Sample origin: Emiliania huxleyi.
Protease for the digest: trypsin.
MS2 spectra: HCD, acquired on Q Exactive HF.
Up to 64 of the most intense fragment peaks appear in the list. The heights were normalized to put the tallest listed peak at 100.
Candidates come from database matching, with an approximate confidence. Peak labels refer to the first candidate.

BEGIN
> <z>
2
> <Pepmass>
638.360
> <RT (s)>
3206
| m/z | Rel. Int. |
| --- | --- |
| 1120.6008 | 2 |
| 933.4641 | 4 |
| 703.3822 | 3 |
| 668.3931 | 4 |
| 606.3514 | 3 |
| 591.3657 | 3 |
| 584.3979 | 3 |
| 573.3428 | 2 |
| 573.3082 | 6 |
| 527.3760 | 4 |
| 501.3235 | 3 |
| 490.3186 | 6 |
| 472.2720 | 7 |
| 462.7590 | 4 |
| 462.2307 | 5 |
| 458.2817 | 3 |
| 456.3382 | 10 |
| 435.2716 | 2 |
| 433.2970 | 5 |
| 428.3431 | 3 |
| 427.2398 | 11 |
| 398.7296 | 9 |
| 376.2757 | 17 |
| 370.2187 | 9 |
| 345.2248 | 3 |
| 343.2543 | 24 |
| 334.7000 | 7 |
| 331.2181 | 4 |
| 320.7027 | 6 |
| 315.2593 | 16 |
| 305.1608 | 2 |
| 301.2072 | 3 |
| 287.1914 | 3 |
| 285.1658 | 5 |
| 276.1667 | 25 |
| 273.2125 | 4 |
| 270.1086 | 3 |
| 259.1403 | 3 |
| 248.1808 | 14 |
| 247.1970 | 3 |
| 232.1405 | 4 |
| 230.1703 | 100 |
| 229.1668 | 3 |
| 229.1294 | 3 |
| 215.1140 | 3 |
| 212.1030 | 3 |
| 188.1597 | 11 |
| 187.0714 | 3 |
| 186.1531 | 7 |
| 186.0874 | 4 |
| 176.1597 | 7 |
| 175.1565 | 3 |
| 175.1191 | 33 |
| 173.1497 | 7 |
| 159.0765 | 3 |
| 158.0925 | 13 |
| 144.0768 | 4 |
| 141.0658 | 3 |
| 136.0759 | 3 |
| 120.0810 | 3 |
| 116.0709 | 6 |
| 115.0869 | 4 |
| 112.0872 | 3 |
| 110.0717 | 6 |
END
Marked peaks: 112.0872 [immonium R-NH3], 158.0925 [y1-NH3], 175.1191 [y1], 230.1703 [cleaved tag], 259.1403 [y2-NH3], 276.1667 [y2], 315.2593 [a1], 343.2543 [b1], 428.3431 [a2], 456.3382 [b2], 462.2307 [y4], 527.3760 [b3], 584.3979 [b4], 933.4641 [y9]
Peptide call: [+229.1629]-LIAGTEGETR (prob. 99%)
Cleavages seen: 7 of 9; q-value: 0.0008